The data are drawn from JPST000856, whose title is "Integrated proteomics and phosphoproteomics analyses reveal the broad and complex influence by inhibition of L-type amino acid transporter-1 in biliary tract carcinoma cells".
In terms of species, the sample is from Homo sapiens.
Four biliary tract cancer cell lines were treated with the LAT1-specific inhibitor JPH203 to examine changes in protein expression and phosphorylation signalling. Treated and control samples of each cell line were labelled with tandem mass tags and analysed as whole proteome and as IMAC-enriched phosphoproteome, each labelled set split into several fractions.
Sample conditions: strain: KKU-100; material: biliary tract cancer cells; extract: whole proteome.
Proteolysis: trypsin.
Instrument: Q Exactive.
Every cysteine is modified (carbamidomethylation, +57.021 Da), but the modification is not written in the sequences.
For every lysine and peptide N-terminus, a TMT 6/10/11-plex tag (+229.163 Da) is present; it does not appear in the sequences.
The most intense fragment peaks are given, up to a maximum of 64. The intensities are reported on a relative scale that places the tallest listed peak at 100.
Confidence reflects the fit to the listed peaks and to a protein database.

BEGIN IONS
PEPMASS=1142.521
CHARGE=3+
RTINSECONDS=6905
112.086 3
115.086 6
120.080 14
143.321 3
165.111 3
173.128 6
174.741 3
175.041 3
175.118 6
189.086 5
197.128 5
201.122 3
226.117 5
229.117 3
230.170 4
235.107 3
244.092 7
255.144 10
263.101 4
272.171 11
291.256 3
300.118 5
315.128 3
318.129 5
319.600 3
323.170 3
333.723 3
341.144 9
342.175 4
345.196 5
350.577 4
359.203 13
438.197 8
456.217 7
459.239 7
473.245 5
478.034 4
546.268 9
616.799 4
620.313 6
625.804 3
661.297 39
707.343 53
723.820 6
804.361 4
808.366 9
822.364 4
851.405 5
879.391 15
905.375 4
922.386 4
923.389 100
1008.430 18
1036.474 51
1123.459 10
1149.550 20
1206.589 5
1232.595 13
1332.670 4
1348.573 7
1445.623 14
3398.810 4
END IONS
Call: DNSDFDLLTVSETANEPPQDEGN(+0.98)SFNSPR (prob. 99%)
Modifications: deamidation on N23; Elemental formula: C141[13C]4H218N37[15N]O58; Intensity explained: 87%; Protein: Eukaryotic translation initiation factor 3 subunit D (EIF3D, O15371); Neutral mass: 3424.541 Da; Order not fixed by the main ion series: T9-E16, P18-Q19
Peak annotations:
- y1, 175.118
- y2, 272.171
- y3, 359.203
- y4, 473.245
- y5, 620.313
- y6, 707.343
- y7, 822.364
- y8, 879.391
- y9, 1008.430
- y10, 1123.459
- y12, 1348.573
- y13, 1445.623
- b1, 345.196
- b2, 459.239
- b3, 546.268
- b4, 661.297
- b5, 808.366
- b6, 923.389
- b7, 1036.474
- b8, 1149.550
- y2-17, 255.144
- y3-17, 342.175
- y4-17, 456.217
- y7-18, 804.361
- y17-17^2, 922.386
- b6-18, 905.375
- b9-18, 1232.595
- TV-28 internal, 173.128
- TV internal, 201.122
- PQ internal, 226.117
- DL internal, 229.117
- SF internal, 235.107
- NE internal, 244.092
- DF internal, 263.101
- SET-18 internal, 300.118
- ANE internal, 315.128
- SET internal, 318.129
- PPQ internal, 323.170
- NEP internal, 341.144
- NEPP internal, 438.197
- Imm-R-17, 112.086
- Imm-F, 120.080
- intact tag, 230.170